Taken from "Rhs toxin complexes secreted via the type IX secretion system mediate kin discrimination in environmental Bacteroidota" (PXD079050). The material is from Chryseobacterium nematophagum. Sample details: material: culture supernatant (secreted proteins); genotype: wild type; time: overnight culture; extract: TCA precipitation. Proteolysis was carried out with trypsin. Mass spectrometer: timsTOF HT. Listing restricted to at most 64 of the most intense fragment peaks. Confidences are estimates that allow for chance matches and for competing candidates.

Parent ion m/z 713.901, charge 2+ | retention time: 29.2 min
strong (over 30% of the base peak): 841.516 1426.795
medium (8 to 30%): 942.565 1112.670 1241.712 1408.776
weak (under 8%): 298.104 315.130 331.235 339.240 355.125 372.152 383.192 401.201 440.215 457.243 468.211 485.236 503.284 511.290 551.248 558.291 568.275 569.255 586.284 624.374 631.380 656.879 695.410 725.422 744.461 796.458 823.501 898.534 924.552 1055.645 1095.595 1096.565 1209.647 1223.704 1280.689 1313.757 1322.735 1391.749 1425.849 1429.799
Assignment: NAEGLTPIKGDLAK
Assignment confidence: 0.99
Other possibilities: -
PTMs: none
Theoretical neutral mass: 1425.7827 Da
Backbone bonds with an ion: 12 of 13
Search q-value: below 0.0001
Neutral mass: 1425.787 Da
Stretches of unproven order: G10-D11
Marked peaks: {"precursor": 1426.795, "y8": 841.516, "y9": 942.565, "y11": 1112.670, "y12": 1241.712, "y6": 631.380, "y12-H2O": 1223.704, "b4": 372.152, "b6": 586.284, "y10": 1055.645, "y5": 503.284, "b11": 1096.565, "int(PIKGDL)": 624.374, "a5": 457.243, "y13++": 656.879, "b3": 315.130, "b5": 485.236, "y3": 331.235, "y8-H2O": 823.501, "b6-H2O": 568.275, "y7": 744.461, "b4-NH3": 355.125, "b12": 1209.647, "b6-NH3": 569.255, "a6": 558.291, "int(PIKGD)": 511.290, "b3-NH3": 298.104, "b13": 1280.689, "b5-NH3": 468.211, "int(EGLT)": 401.201, "int(PIK)": 339.240, "y9-H2O": 924.552}